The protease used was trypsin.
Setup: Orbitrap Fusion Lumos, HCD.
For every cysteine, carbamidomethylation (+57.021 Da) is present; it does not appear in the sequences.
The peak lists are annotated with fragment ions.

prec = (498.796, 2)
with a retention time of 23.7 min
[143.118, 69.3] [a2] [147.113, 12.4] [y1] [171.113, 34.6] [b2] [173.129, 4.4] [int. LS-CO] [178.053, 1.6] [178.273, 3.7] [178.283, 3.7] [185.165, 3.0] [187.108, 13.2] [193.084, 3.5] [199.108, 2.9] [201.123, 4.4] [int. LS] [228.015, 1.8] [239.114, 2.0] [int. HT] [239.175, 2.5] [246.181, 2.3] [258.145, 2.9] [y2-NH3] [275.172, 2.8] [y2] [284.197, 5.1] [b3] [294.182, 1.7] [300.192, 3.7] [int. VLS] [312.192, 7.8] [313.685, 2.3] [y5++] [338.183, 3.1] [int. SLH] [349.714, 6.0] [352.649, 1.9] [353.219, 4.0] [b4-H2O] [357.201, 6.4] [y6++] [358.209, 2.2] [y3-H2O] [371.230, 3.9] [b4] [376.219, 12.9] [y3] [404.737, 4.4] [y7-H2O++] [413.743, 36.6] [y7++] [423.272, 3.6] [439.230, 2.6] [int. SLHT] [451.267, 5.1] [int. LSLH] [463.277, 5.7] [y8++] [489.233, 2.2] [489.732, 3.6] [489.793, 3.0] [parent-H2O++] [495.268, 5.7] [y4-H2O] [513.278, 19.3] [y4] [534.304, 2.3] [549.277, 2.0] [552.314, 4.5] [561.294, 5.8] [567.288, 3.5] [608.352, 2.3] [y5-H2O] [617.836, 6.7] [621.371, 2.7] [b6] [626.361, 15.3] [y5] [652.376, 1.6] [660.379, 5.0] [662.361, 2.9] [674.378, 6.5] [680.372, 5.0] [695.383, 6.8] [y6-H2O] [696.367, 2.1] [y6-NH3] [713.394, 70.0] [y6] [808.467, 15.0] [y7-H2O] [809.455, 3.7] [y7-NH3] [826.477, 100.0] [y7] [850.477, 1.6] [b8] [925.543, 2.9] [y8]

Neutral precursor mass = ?
The value is 995.577 Da, the product of (m/z − 1.00728) and 2.

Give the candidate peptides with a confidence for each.
AVLSLHTQK
Chance of being right: 0.99

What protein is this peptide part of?
Period circadian protein homolog 1 (PER1, O15534, Homo sapiens), residues 781 to 789 (shared; other genes: 1).

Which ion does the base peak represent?
The ion at m/z 826.477 is y7, corresponding to the last 7 residues (LSLHTQK), charge 1+.

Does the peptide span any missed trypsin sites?
No site was missed.

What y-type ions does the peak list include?
y1, y2, y3, y4, y5, y6, y7 and y8.